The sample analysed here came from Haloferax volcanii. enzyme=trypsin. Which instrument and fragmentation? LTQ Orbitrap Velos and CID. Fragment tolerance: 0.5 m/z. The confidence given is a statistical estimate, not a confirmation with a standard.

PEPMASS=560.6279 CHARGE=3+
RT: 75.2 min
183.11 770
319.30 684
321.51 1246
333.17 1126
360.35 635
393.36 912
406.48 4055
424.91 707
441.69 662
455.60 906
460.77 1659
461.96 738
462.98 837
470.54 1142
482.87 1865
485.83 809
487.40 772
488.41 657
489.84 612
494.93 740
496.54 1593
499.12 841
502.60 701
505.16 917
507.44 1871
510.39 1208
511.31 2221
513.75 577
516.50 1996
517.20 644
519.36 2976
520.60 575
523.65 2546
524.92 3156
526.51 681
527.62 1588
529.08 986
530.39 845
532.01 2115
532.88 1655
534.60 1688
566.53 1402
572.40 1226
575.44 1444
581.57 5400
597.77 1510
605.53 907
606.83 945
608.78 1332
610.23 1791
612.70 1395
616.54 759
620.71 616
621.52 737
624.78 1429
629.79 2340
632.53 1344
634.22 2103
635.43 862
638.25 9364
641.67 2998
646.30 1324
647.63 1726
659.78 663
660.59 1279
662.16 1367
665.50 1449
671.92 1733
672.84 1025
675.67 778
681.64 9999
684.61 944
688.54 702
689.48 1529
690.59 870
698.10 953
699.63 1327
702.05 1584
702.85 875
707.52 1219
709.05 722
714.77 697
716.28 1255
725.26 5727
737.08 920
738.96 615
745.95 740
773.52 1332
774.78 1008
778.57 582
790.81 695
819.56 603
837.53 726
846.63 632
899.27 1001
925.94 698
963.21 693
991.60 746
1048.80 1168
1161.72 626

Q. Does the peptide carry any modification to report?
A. No.

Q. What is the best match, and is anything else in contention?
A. ARYETEGLAGIISSGR (prob. 99%)

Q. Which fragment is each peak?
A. {"319.30": "y3+", "406.48": "y4+", "519.36": "y5+", "632.53": "y6+", "689.48": "y7+", "530.39": "y11++", "460.77": "b8++", "991.60": "b9+", "496.54": "b9++", "524.92": "b10++", "1161.72": "b11+", "581.57": "b11++", "638.25": "b12++", "681.64": "b13++", "725.26": "b14++", "690.59": "y7+ isotope"}